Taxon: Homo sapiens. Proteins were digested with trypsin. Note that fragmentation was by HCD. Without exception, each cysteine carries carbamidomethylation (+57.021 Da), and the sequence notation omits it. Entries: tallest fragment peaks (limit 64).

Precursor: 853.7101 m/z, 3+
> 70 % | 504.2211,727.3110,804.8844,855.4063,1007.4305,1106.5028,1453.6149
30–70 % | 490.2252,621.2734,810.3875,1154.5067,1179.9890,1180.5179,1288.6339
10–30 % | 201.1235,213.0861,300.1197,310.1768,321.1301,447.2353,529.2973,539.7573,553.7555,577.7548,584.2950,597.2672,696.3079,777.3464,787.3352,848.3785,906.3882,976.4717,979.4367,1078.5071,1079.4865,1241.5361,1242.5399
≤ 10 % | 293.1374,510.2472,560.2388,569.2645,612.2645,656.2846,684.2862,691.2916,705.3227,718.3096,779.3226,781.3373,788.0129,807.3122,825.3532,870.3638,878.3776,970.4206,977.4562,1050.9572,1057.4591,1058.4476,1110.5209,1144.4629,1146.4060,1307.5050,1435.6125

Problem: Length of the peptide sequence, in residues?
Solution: The peptide has 22 residues.

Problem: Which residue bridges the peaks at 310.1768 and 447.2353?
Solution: Here the gap is 137.0585, a match for histidine (H) with its residue mass of 137.0589.

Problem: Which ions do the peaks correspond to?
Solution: 310.18 [y2+], 447.24 [y3+], 584.30 [y4+], 810.39 [y6+], 970.42 [y7+], 1057.46 [y8+], 1154.51 [y9+], 577.75 [y9++], 1241.54 [y10+], 621.27 [y10++], 1453.61 [y12+], 727.31 [y12++], 201.12 [b2+], 597.27 [b6+], 1007.43 [b9+], 504.22 [b9++], 1106.50 [b10+], 553.76 [b10++], 696.31 [y5-NH3+], 612.26 [y10-H2O++], 1435.61 [y12-H2O+], 718.31 [y12-H2O++], 569.26 [a6+], 979.44 [a9+], 1078.51 [a10+], 213.09 [internal PD], 300.12 [internal PDS], 510.25 [internal SWHV], 1242.54 [y10+ isotope]

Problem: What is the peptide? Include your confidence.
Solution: SISDGHSWHVPDSPSCPEHHYK - 0.99

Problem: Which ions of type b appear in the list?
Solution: b2, b6, b9 and b10.

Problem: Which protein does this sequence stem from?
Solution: Nesprin-2 (SYNE2, Q8WXH0), residues 6447 to 6468.